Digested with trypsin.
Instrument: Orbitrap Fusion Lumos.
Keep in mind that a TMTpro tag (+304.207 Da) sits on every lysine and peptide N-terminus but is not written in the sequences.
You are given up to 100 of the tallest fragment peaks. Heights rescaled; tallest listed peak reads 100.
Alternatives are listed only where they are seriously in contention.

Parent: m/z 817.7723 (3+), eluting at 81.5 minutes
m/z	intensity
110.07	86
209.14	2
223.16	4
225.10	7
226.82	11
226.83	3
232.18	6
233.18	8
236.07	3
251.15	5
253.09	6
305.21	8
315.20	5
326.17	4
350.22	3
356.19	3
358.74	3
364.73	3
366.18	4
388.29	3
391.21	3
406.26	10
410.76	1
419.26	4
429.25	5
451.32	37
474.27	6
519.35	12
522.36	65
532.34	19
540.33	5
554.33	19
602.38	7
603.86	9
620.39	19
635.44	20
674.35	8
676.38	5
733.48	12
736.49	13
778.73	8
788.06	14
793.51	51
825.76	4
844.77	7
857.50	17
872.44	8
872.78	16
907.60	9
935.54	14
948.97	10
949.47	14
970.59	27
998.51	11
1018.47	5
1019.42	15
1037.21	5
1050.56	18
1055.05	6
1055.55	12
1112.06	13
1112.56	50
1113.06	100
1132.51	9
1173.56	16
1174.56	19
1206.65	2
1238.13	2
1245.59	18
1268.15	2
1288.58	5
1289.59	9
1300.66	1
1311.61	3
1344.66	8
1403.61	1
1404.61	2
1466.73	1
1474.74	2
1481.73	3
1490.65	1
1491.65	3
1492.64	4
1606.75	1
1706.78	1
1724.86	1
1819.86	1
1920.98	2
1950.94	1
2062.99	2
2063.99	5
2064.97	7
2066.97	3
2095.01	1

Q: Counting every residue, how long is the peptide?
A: 19 residues in total.

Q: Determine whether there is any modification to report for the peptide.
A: Yes. Mods: deamidation on N11.

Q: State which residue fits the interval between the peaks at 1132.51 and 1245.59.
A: A gap of 113.08 fits leucine or isoleucine (L/I), residue mass 113.08.

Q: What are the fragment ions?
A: 474.27: y4, 674.35: y6 +AE, 1019.42: y9 +N[Deamidated]DD, 1132.51: y10 +L, 1245.59: y11 +L, 1344.66: y12 +V, 1481.73: y13 +H, 419.26: b1 +N, 532.34: b2 +I, 857.50: b5 +PVE, 970.59: b6 +L, 554.33: b7++ +H, 603.86: b8++ +V, 356.19: y3-NH3, 326.17: PVE internal, 350.22: LHV internal, 110.07: Imm-H, 305.21: intact tag

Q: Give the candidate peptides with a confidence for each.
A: NIPVELHVLLN[Deamidated]DDAETPTR
Conf.: good
Close rivals: none close